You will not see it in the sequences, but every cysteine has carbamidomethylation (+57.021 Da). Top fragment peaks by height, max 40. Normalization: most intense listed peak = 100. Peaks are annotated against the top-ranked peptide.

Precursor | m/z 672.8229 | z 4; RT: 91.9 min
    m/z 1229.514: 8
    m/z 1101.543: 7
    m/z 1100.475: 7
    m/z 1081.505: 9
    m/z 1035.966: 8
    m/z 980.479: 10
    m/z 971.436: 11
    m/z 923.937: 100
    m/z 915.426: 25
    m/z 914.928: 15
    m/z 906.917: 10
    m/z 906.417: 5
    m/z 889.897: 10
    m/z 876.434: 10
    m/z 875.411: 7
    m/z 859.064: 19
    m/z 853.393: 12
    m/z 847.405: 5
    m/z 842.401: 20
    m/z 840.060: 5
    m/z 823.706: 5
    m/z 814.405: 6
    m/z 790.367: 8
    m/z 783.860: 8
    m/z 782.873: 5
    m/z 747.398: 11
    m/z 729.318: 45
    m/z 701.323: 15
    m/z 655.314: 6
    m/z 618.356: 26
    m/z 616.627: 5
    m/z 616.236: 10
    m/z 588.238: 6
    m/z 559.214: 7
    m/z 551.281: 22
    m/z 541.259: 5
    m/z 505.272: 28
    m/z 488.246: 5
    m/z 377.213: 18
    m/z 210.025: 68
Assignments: 377.213: y(3); 505.272: y(4); 618.356: y(5); 747.398: y(6); 876.434: y(7); 782.873: y(12)++; 875.411: y(14)++; 923.937: y(15)++; 980.479: y(16)++; 840.060: y(20)+++; 859.064: y(21)+++; 729.318: b(6); 842.401: b(7); 906.917: b(15)++; 971.436: b(16)++; 1035.966: b(17)++; 488.246: y(4)-NH3; 914.928: y(15)-H2O++; 915.426: y(15)-NH3++; 701.323: a(6); 814.405: a(7); 559.214: internal YEEH; 655.314: internal PGQTRD
Ranked matches:
1. LGYEEHIPGQTRDW[Oxidation]NEELQTTR (0.65)
Precursor neutral mass: 2687.262 Da

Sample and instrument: Species listed for the study: Homo sapiens and Mus musculus. Proteins were digested with trypsin. MS used: Q Exactive.